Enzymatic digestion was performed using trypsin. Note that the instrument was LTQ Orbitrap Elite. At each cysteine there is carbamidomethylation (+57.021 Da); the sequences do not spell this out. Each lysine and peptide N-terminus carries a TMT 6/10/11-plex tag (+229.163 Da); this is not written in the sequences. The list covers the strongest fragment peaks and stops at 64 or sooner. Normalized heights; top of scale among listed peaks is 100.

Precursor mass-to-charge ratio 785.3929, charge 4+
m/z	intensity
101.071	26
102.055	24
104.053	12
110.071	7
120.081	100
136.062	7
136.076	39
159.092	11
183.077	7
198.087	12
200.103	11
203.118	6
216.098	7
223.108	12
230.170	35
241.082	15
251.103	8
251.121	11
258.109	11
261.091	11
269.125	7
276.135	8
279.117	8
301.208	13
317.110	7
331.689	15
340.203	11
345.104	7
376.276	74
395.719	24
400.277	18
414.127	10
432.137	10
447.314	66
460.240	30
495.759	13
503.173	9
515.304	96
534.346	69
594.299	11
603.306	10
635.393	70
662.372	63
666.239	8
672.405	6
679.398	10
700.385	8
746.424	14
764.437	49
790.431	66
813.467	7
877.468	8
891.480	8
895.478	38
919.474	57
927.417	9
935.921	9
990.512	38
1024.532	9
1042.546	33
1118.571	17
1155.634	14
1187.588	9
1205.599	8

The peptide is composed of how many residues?
24 residues long.

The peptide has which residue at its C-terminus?
Lysine, written K.

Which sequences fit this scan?
AVDFQEAQSYADDNSLLFMETSAK, probability 0.99

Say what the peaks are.
y(1): 376.276
y(2): 447.314
y(3): 534.346
y(4): 635.393
y(5): 764.437
y(6): 895.478
y(7): 1042.546
y(8): 1155.634
b(1): 301.208
b(2): 400.277
b(3): 515.304
b(4): 662.372
b(5): 790.431
b(6): 919.474
b(7): 990.512
b(8): 1118.571
b(9): 1205.599
y(5)-H2O: 746.424
y(6)-H2O: 877.468
y(7)-H2O: 1024.532
b(9)-H2O: 1187.588
a(6): 891.480
int(QS-H2O): 198.087
int(AQ): 200.103
int(QS): 216.098
int(SY-CO): 223.108
int(SY): 251.103
int(FM-CO): 251.121
int(QE): 258.109
int(ME): 261.091
int(FQ): 276.135
int(FM): 279.117
int(DNS): 317.110
int(DDN): 345.104
int(DDNS): 432.137
immonium Q: 101.071
immonium E: 102.055
immonium M: 104.053
immonium F: 120.081
immonium Y: 136.076
whole tag: 230.170